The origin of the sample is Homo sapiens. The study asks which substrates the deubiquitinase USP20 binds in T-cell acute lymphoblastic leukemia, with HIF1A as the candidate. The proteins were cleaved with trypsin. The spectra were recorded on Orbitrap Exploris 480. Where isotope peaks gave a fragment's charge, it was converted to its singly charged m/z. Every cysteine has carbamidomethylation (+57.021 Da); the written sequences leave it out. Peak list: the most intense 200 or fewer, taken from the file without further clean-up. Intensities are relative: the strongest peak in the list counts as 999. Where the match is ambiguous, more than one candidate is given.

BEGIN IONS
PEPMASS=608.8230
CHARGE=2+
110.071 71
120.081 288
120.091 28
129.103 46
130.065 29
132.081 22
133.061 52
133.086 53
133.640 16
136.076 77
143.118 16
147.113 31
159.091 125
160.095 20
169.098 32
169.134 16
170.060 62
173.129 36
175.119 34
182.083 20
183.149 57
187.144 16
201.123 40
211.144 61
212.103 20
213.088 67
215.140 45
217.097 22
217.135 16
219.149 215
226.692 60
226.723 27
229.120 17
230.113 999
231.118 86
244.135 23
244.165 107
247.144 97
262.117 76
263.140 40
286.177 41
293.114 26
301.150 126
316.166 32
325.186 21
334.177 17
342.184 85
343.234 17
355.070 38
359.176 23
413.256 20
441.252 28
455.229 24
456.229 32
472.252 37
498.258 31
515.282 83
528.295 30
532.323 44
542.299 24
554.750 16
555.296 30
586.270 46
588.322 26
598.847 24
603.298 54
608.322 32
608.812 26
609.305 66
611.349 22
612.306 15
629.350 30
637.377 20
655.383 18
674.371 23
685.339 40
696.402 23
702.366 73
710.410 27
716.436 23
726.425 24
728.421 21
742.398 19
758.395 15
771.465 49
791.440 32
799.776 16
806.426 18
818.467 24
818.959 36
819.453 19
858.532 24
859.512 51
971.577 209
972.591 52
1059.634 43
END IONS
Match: FNPIMVTLAPN
Conf.: 99%
Competing matches: n/a
Molecular formula: C56H89N13O15S; Matched intensity: 51%; Bond coverage: 8 of 10; Protein match: TGF-beta-activated kinase 1 and MAP3K7-binding protein 2 (TAB2, Q9NYJ8); Protein positions: 174-184; Protein's organism: Homo sapiens
Fragment ions: imm. F 120.081, y1 133.061, int AP 169.098, int VT-CO 173.129, int PI-CO 183.149, int TL-CO 187.144, int VT 201.123, int PI 211.144, y2-H2O 212.103, y2-NH3 213.088, int TL 215.140, y2 230.113, y2 M+1 231.118, b2 262.117, int TLA 286.177, y3 301.150, int NPI 325.186, int PIM 342.184, b3 359.176, int PIMV 441.252, b4-NH3 455.229, int NPIM 456.229, b4 472.252, y5-NH3 498.258, y5 515.282, int PIMVT 542.299, b5-NH3 586.270, b5 603.298, int PIMVTL 655.383, a6 674.371, b6-NH3 685.339, b6 702.366